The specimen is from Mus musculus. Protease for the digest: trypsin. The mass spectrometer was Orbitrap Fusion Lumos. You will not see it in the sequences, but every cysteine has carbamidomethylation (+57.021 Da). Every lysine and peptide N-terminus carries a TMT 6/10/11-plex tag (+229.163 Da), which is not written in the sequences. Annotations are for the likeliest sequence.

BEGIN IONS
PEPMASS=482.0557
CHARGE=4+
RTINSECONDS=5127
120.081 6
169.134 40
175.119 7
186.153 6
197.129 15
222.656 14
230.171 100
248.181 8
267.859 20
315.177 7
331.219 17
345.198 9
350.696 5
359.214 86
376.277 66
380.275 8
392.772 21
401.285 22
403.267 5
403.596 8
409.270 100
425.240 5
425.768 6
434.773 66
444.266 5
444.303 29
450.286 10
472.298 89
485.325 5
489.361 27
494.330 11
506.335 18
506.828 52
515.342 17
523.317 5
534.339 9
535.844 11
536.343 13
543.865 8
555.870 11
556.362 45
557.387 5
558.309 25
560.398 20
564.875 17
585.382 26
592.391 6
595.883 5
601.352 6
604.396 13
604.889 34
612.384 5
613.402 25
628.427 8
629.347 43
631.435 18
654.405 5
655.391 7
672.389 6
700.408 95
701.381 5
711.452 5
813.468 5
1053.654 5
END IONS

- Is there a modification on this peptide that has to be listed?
  Nope.

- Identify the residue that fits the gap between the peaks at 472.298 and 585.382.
  That is a gap of 113.084, so it matches leucine or isoleucine (L/I) (residue mass 113.084).

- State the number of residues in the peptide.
  Peptide length = 12 residues.

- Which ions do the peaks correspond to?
  y1 = 376.277; y4^2 = 401.285; y4^3 = 267.859; y6^2 = 515.342; y7^2 = 564.875; y8^2 = 613.402; y8^3 = 409.270; b1 = 359.214; b2 = 472.298; b3 = 585.382; b4 = 700.408; y4-17^2 = 392.772; y5-17^2 = 450.286; y6-18^2 = 506.335; y6-17^2 = 506.828; y7-18^2 = 555.870; y7-17^2 = 556.362; y8-18^2 = 604.396; y8-17^2 = 604.889; a1 = 331.219; a2 = 444.303; a3 = 557.387; int(PV-28) = 169.134; int(PV) = 197.129; int(IDPV) = 425.240; whole tag = 230.171

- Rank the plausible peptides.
  EIIDPVLDRIRK, probability 99%